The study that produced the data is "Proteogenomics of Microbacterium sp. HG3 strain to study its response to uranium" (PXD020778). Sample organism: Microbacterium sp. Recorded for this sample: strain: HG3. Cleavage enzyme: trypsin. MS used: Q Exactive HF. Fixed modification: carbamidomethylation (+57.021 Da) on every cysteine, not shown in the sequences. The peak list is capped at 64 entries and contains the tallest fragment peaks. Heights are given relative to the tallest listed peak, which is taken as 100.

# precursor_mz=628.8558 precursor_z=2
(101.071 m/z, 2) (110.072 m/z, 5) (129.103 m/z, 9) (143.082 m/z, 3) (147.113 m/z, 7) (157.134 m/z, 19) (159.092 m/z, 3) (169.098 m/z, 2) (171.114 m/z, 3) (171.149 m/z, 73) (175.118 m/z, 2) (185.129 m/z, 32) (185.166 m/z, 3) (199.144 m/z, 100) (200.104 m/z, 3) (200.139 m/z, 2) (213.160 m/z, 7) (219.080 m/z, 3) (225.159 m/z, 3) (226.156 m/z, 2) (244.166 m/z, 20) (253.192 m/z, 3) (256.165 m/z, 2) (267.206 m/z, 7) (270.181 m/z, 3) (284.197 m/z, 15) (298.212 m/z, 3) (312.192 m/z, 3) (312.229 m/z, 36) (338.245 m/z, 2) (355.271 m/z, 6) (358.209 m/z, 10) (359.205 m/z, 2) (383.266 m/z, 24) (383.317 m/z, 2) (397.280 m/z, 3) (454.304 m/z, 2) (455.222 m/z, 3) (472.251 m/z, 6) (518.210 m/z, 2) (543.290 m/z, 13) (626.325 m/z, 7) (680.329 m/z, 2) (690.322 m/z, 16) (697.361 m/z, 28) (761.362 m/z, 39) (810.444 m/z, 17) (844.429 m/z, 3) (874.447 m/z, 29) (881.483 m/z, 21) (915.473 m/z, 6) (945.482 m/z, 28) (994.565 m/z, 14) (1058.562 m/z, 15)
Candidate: VVIAIAM(ox)ANNPK
Confidence in the match: 99%
Precursor mass error: +1.0 ppm
Matched intensity: 90%
Backbone bonds with an ion: 10 of 11
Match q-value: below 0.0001
From protein: Oligopeptide ABC transporter ATP-binding protein OppF (oppD, A0A4Y4B348)
Position in protein: 162-173
Marked peaks: y(1)-H2O (129.103), y(1) (147.113), int IA-CO (157.134), a(2) (171.149), int IA (185.129), int VI-CO (185.166), b(2) (199.144), int VI (213.160), int AM(ox) (219.080), y(2)-H2O (226.156), y(2) (244.166), int AIA (256.165), int VIA (284.197), int IAI (298.212), b(3) (312.229), a(4) (355.271), y(3) (358.209), b(4) (383.266), int VIAI (397.280), y(4)-NH3 (455.222), y(4) (472.251), y(5) (543.290), y(6)-CH4SO (626.325), y(6) (690.322), y(7)-CH4SO (697.361), y(7) (761.362), y(8)-CH4SO (810.444), y(8) (874.447), y(9)-CH4SO (881.483), y(9) (945.482), y(10)-CH4SO (994.565), y(10) (1058.562)